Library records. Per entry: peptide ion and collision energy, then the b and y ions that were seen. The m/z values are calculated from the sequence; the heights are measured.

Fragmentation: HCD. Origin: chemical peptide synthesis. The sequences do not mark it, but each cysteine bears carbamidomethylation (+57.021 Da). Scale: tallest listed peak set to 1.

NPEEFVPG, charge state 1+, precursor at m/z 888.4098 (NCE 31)
173.09=0.10 = y2
212.10=0.27 = b2
341.15=0.24 = b3
470.19=1.00 = b4
617.26=0.74 = b5
716.33=0.16 = b6

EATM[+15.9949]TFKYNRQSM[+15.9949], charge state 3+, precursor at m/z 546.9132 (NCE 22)
166.05=0.27 = y1
253.09=0.09 = y2
471.73=0.27 = y7 2+
537.24=0.18 = y4
545.26=0.45 = y8 2+
595.78=1.00 = y9 2+
651.29=0.18 = y5
669.30=0.36 = y10 2+
719.83=0.55 = y11 2+
814.35=0.09 = y6

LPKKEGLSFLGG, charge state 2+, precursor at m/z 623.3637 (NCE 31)
133.06=0.08 = y2
211.14=0.13 = b2
246.14=0.22 = y3
339.24=0.07 = b3
393.21=0.02 = y4
427.26=0.03 = b8 2+
467.33=0.03 = b4
480.25=0.04 = y5
500.79=1.00 = b9 2+
518.30=0.11 = y10 2+
557.34=0.75 = b10 2+
566.82=0.74 = y11 2+
585.85=0.20 = b11 2+
596.38=0.04 = b5
653.40=0.05 = b6
766.48=0.15 = b7
853.51=0.09 = b8
907.49=0.09 = y9
1000.58=0.41 = b9
1035.58=0.13 = y10
1113.67=0.04 = b10
1132.64=0.07 = y11

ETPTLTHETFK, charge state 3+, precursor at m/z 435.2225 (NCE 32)
147.11=0.79 = y1
231.10=0.21 = b2
294.18=0.47 = y2
331.17=0.30 = y5 2+
381.69=0.64 = y6 2+
390.70=0.17 = b7 2+
395.23=0.38 = y3
438.23=0.32 = y7 2+
455.22=0.04 = b8 2+
488.76=0.64 = y8 2+
524.27=0.43 = y4
537.28=0.53 = y9 2+
643.33=0.07 = b6
661.33=0.51 = y5
762.38=1.00 = y6
780.39=0.06 = b7
875.46=0.46 = y7
909.43=0.02 = b8
976.51=0.37 = y8

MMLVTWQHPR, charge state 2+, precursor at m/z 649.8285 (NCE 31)
175.12=0.04 = y1
263.09=0.68 = b2
272.17=0.28 = y2
376.17=0.40 = b3
409.23=0.15 = y3
412.71=0.08 = y6 2+
462.25=0.08 = y7 2+
475.24=0.04 = b4
518.79=0.10 = y8 2+
537.29=0.18 = y4
576.29=0.02 = b5
584.31=0.06 = y9 2+
723.37=0.33 = y5
824.42=1.00 = y6
923.48=0.55 = y7
1027.49=0.02 = b8
1036.57=0.43 = y8
1167.61=0.07 = y9

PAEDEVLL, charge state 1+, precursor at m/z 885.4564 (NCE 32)
169.10=0.22 = b2
245.19=0.03 = y2
298.14=0.48 = b3
413.17=0.74 = b4
542.21=1.00 = b5
641.28=0.55 = b6
754.36=0.13 = b7

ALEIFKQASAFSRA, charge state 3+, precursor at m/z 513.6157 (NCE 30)
185.13=0.66 = b2
240.63=0.05 = y4 2+
314.17=0.27 = b3
333.19=0.17 = y3
427.26=0.04 = b4
480.26=0.53 = y4
483.26=0.40 = y9 2+
551.29=0.41 = y5
556.80=0.50 = y10 2+
613.34=0.34 = y11 2+
638.33=0.50 = y6
677.86=1.00 = y12 2+
709.36=0.51 = y7
734.40=0.09 = y13 2+
830.48=0.07 = b7
837.42=0.59 = y8
901.51=0.03 = b8
965.52=0.10 = y9
1112.58=0.07 = y10

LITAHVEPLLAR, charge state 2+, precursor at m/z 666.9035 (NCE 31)
175.12=0.15 = y1
227.18=0.30 = b2
246.16=0.04 = y2
328.22=0.20 = b3
359.24=0.03 = y3
399.26=0.04 = b4
431.25=0.01 = b8 2+
467.78=1.00 = y8 2+
472.32=0.01 = y4
503.30=0.28 = y9 2+
536.32=0.25 = b5
553.82=0.82 = y10 2+
569.38=0.65 = y5
610.36=0.21 = y11 2+
635.39=0.15 = b6
698.42=0.74 = y6
764.43=0.09 = b7
797.49=0.86 = y7
861.48=0.01 = b8
934.55=0.53 = y8
974.57=0.03 = b9
1005.58=0.19 = y9
1087.65=0.02 = b10
1106.63=0.36 = y10
1158.69=0.01 = b11

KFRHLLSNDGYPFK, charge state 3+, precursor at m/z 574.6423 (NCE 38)
147.11=0.38 = y1
276.17=0.08 = b2
285.17=0.13 = b4 2+
294.18=0.36 = y2
341.71=0.25 = b5 2+
391.23=1.00 = y3
398.25=0.14 = b6 2+
432.27=0.07 = b3
441.77=0.05 = b7 2+
498.79=0.05 = b8 2+
520.76=0.03 = y9 2+
554.30=0.10 = y4
556.30=0.11 = b9 2+
569.33=0.13 = b4
584.81=0.36 = b10 2+
611.32=0.12 = y5
666.35=0.14 = b11 2+
682.41=0.17 = b5
726.35=0.06 = y6
795.50=0.07 = b6
797.41=0.03 = y13 2+
840.39=0.06 = y7
927.42=0.12 = y8
996.57=0.02 = b8
1040.50=0.07 = y9
1111.60=0.03 = b9
1168.62=0.08 = b10
1331.69=0.02 = b11

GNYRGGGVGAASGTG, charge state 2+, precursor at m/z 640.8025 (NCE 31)
177.09=0.63 = y2
234.11=0.51 = y3
321.14=0.19 = y4
445.22=0.47 = b10 2+
480.74=0.23 = b11 2+
524.25=0.26 = b12 2+
548.26=0.23 = b5
603.29=0.28 = b14 2+
761.37=0.72 = b8
818.39=0.28 = b9
889.43=0.84 = b10
960.46=1.00 = b11
1047.50=1.00 = b12
1104.52=0.47 = b13

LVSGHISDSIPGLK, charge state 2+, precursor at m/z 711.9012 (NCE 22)
147.11=0.08 = y1
213.16=0.08 = b2
260.20=0.04 = y2
300.19=0.02 = b3
414.27=0.67 = y4
494.27=0.21 = b5
533.80=0.15 = y10 2+
562.31=0.13 = y11 2+
582.31=0.04 = b12 2+
605.82=1.00 = y12 2+
607.36=0.31 = b6
614.39=0.19 = y6
638.85=0.02 = b13 2+
655.36=0.12 = y13 2+
694.39=0.12 = b7
729.41=0.06 = y7
809.42=0.15 = b8
816.45=0.38 = y8
896.45=0.04 = b9
929.53=0.25 = y9
1009.53=0.35 = b10
1066.59=0.04 = y10
1123.61=0.04 = y11
1163.61=0.04 = b12
1210.64=0.15 = y12
1276.69=0.06 = b13